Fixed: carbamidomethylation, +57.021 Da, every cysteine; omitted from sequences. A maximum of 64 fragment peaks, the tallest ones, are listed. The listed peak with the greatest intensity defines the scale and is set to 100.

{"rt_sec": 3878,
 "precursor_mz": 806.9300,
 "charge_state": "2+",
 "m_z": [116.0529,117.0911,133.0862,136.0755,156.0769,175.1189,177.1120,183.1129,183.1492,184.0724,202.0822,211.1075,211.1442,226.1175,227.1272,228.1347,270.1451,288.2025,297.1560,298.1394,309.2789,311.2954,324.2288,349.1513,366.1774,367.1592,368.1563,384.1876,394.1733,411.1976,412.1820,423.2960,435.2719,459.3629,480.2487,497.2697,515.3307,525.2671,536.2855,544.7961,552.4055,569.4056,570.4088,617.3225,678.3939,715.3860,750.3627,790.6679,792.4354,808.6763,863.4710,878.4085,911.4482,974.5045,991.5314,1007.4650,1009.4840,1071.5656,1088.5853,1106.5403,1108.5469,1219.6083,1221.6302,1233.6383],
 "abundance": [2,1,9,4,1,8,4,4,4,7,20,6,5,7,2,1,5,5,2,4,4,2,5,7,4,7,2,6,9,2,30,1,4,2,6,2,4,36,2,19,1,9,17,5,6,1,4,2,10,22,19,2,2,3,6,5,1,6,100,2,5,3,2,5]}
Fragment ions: 1088.5853 = y9+, 525.2671 = b5+, 412.1820 = b4+, 202.0822 = int SN, 544.7961 = y9++, 863.4710 = y7+, 792.4354 = y6+, 394.1733 = b4-H2O+, 175.1189 = y1+, 349.1513 = int ANY, 184.0724 = int SN-H2O, 226.1175 = int PQ, 678.3939 = y5+, 1071.5656 = y9-NH3+, 991.5314 = y8+, 384.1876 = a4+, 211.1075 = b2+, 270.1451 = a3+, 288.2025 = y2+, 211.1442 = int LP, 183.1492 = int LP-CO, 183.1129 = a2+, 298.1394 = b3+, 136.0755 = Y immonium, 515.3307 = y4+, 974.5045 = y8-NH3+, 497.2697 = a5+, 536.2855 = y9-NH3++, 411.1976 = int PQAN, 297.1560 = int PQA, 228.1347 = int NL
Match: [-17.0265]-QVSNLPQANYNLLR (secure)
PTMs: cyclisation to pyroglutamate on the N-terminus
Formula: C71H113N21O22
Mass error: +5.3 ppm
Protein match: Rho GTPase-activating protein 22 (ARHGAP22, Q7Z5H3)
Stretches of unproven order: Q1-V2, N11-L12

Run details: The biological source of the sample is Homo sapiens. Protease for the digest: trypsin. These are HCD spectra.